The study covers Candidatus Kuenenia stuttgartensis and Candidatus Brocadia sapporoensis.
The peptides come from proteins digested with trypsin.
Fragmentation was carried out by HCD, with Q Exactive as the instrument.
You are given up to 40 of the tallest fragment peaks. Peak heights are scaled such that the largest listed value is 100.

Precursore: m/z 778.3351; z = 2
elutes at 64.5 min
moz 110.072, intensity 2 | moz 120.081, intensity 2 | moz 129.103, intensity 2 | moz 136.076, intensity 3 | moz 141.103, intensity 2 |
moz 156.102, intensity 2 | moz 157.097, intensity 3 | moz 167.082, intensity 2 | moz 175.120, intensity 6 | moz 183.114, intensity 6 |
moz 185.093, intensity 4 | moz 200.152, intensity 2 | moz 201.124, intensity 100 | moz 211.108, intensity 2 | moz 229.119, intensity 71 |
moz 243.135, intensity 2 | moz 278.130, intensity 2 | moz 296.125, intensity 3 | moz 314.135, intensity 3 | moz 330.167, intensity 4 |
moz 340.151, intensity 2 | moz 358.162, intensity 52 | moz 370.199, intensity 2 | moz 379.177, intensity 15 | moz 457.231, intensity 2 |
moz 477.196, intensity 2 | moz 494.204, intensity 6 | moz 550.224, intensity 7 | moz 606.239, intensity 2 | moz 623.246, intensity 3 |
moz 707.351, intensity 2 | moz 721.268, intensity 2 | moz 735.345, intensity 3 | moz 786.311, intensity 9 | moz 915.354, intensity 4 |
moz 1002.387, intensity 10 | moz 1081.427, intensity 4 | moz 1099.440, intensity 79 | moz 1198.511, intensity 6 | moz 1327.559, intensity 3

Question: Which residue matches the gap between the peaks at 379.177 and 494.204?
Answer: The difference is 115.027, which corresponds to aspartate (D), residue mass 115.027.

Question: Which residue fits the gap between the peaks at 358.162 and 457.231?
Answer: The spacing comes out at 99.069. That corresponds to valine (V), residue mass 99.068.

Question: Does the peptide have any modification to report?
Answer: Modifications to report: none.

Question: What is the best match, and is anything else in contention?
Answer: DIEVPSEYEDTCR - secure, 99%

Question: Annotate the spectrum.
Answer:
m/z 175.120: y(1)
m/z 278.130: y(2)
m/z 379.177: y(3)
m/z 494.204: y(4)
m/z 623.246: y(5)
m/z 786.311: y(6)
m/z 915.354: y(7)
m/z 1002.387: y(8)
m/z 1099.440: y(9)
m/z 550.224: y(9)^2
m/z 1198.511: y(10)
m/z 1327.559: y(11)
m/z 229.119: b(2)
m/z 358.162: b(3)
m/z 457.231: b(4)
m/z 1081.427: y(9)-18
m/z 211.108: b(2)-18
m/z 340.151: b(3)-18
m/z 201.124: a(2)
m/z 330.167: a(3)
m/z 157.097: PS-28 internal
m/z 167.082: PS-18 internal
m/z 185.093: PS internal
m/z 243.135: IE internal
m/z 296.125: PSE-18 internal
m/z 314.135: PSE internal
m/z 606.239: PSEYE internal
m/z 721.268: PSEYED internal
m/z 136.076: Imm-Y

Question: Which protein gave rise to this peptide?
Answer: Ferredoxin (frd, Q1Q217, Kuenenia stuttgartiensis), residues 35 to 47.